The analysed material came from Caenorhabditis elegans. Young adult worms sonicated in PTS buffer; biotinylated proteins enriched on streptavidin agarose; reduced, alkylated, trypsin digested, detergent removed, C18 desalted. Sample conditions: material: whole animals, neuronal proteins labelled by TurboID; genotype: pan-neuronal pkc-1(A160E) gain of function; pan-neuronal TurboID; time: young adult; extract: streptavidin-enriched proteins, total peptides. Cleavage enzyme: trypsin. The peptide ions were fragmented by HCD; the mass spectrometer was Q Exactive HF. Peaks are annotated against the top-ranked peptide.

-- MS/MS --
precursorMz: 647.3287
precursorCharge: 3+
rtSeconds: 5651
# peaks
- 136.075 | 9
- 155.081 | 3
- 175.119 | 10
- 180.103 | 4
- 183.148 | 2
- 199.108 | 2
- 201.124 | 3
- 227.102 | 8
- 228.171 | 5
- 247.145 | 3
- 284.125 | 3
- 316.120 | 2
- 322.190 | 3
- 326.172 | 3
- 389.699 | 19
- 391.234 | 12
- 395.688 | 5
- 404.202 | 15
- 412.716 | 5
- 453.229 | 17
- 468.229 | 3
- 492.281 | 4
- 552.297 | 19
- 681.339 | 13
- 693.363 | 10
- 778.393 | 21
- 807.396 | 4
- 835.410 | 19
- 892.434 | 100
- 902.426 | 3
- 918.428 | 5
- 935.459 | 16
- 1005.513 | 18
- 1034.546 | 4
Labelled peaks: [(892.434, "y8"), (778.393, "y6"), (552.297, "y4"), (389.699, "y6++"), (835.410, "y7"), (1005.513, "y9"), (453.229, "y3"), (935.459, "b8"), (404.202, "b7++"), (681.339, "y5"), (391.234, "b3"), (175.119, "y1"), (693.363, "b6"), (136.075, "Imm-Y"), (227.102, "internal PE"), (918.428, "b8-NH3"), (228.171, "b2"), (395.688, "b7-NH3++"), (807.396, "b7"), (492.281, "b4"), (155.081, "internal GP"), (326.172, "internal PEV"), (322.190, "y2"), (468.229, "b8++"), (284.125, "internal GPE"), (199.108, "internal PE-CO")]
Leading candidate: KVYTSNNQLGGPEVMFR, probability 0.99
Calculated mass: 1938.9622 Da; Precursor mass error: +1.1 ppm; Intensity explained: 93%; Cleavages seen: 14 of 16; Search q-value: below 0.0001; Source protein: Acetyl-CoA carboxylase (pod-2, H2L0M0); Protein positions: 1727-1743; Observed mass: 1938.964 Da